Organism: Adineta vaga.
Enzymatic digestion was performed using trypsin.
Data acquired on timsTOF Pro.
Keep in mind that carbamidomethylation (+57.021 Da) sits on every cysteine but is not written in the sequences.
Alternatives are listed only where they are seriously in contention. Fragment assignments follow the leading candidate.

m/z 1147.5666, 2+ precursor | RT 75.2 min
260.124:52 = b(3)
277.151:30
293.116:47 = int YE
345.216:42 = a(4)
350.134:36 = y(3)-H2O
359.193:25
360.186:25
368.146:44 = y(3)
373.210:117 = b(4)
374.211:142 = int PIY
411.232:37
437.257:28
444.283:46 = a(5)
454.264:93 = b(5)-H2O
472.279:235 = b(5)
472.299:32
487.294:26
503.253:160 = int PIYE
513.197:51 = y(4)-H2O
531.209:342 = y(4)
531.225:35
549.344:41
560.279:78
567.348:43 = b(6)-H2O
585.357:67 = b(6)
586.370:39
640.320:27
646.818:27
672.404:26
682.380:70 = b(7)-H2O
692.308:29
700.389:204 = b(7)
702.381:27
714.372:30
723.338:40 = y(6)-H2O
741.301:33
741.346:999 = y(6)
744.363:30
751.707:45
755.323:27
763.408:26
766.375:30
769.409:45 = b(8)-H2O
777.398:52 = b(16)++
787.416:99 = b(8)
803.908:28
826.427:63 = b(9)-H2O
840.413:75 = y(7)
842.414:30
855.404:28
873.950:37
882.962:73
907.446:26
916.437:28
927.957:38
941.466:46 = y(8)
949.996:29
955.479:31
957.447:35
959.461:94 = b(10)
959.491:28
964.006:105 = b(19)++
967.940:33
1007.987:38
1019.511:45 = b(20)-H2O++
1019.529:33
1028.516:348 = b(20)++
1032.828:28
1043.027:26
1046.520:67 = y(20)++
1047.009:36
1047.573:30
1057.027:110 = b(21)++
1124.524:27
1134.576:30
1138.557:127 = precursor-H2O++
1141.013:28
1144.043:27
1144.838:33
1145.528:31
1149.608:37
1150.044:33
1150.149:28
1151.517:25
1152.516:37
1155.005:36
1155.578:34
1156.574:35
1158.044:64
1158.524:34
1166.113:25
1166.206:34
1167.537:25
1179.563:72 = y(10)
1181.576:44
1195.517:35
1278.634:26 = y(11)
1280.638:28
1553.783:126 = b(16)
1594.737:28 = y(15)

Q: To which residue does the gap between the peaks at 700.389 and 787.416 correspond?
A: The peaks are 87.027 apart, matching serine (S) with residue mass 87.032.

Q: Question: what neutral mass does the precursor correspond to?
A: 2293.119 Da = 2 × (m/z − 1.00728).

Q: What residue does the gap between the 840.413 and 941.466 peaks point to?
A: Delta = 101.053; match: threonine (T) (residue mass 101.048).

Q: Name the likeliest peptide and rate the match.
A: TTGIVLDSGDGVTHTVPIYEGY (prob. 99%)

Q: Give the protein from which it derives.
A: Actin (EDS130_LOCUS2901, A0A813Q6D8, Adineta ricciae), residues 152 to 173 (shared; other genes: 26).

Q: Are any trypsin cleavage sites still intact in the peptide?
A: Missed sites: 0.

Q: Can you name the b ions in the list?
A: b3, b4, b5, b6, b7, b8, b10, b16, b19, b20 and b21.